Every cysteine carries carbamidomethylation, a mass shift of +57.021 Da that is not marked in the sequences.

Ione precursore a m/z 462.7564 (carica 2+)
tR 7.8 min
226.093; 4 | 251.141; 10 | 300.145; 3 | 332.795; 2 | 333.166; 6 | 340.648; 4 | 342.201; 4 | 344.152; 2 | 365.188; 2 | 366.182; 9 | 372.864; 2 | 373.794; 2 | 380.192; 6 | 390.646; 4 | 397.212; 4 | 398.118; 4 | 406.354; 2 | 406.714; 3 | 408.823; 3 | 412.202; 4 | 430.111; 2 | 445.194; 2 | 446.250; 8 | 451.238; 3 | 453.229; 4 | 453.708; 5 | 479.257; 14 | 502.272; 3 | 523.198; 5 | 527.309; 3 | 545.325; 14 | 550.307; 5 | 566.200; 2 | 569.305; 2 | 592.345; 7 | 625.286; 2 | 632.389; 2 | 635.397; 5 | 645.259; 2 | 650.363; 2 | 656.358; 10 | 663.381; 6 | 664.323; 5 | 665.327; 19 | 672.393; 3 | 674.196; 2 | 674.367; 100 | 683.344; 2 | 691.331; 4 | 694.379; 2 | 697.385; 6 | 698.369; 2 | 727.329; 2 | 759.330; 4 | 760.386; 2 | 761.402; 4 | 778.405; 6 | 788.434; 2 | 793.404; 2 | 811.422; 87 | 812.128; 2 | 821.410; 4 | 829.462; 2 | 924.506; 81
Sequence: IHEVLADK, secure, 99%
PTMs: none
Molecular formula: C41H69N11O13
Monoisotopic mass: 923.5076 Da
Error: -10.1 ppm
Matched intensity: 67%
Cleavages seen: 7 of 7
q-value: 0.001
Protein match: Mannitol-1-phosphate 5-dehydrogenase (PDIGIT_LOCUS10693, A0A9W4XR37)
Fragment assignments: 446.250 [y4], 545.325 [y5], 674.367 [y6], 811.422 [y7], 380.192 [b3], 479.257 [b4], 592.345 [b5], 663.381 [b6], 778.405 [b7], 527.309 [y5-H2O], 656.358 [y6-H2O], 793.404 [y7-H2O], 397.212 [y7-H2O(2+)], 760.386 [b7-H2O], 924.506 [p], 342.201 [internal EVL]

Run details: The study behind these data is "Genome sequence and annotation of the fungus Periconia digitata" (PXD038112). Source species: Periconia digitata. Proteomic data were generated to support genome annotation of the fungus Periconia digitata, grown in several liquid media. Mycelium proteins were extracted sequentially with different buffers and analysed by LC-MS/MS. The sample: strain: Y3 (CNCM I-4278); material: mycelium. The proteins underwent trypsin digestion. The instrument in this experiment was timsTOF Pro.